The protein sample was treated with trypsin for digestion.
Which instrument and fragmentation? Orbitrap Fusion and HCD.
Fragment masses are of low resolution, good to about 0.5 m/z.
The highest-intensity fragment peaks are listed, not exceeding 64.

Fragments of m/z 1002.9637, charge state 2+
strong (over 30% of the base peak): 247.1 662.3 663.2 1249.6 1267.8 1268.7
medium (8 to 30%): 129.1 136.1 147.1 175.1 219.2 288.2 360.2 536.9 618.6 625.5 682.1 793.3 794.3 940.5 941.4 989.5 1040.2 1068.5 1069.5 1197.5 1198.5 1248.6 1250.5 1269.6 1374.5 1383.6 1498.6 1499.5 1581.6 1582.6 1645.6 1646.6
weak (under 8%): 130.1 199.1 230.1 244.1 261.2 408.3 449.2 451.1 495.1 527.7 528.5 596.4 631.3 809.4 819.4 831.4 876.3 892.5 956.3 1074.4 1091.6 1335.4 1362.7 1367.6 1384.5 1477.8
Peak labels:
m/z 175.1: y(1)
m/z 288.2: y(2)
m/z 451.1: y(3)
m/z 662.3: y(5)
m/z 793.3: y(6)
m/z 940.5: y(7)
m/z 1068.5: y(8)
m/z 1197.5: y(9)
m/z 1268.7: y(10)
m/z 1383.6: y(11)
m/z 1498.6: y(12)
m/z 1645.6: y(13)
m/z 247.1: b(2)
m/z 360.2: b(3)
m/z 230.1: b(2)-NH3
m/z 219.2: a(2)
m/z 136.1: imm(Y)
m/z 663.2: y(5) iso1
m/z 794.3: y(6) iso1
m/z 941.4: y(7) iso1
m/z 1069.5: y(8) iso1
m/z 1198.5: y(9) iso1
m/z 1269.6: y(10) iso1
m/z 1384.5: y(11) iso1
m/z 1499.5: y(12) iso1
m/z 1646.6: y(13) iso1
Assignment: VFIM(+15.99)DDAEQFMPNYLR - very strong, 99%
Monoisotopic mass: 2003.9121 Da; Mass error: +0.4 ppm; Explained intensity: 59%; Bonds covered: 13 of 15; Residues the ladder does not order: V1-F2, P12-N13